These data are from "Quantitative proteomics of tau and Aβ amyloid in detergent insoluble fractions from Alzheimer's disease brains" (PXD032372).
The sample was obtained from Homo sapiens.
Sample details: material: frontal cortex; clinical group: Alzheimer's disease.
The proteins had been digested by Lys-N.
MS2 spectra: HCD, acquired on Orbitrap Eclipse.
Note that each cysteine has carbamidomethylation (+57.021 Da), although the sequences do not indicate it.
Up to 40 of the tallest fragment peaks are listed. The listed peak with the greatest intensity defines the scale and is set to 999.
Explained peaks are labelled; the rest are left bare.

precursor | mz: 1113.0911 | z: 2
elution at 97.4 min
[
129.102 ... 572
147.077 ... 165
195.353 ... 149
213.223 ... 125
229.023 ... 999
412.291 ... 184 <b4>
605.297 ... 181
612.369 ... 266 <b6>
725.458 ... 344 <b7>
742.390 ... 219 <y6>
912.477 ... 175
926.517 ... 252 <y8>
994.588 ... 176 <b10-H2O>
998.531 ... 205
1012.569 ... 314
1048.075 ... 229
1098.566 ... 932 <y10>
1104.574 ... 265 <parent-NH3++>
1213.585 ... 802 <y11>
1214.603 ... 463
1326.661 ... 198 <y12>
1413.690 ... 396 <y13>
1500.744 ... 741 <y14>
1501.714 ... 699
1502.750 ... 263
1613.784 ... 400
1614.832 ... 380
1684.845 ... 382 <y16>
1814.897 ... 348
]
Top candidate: KLAVEALSSLDGDLAGRYYAL
Certainty: very strong
Modified residues: none
Formula: C100H161N25O32
Bonds covered: 10 of 20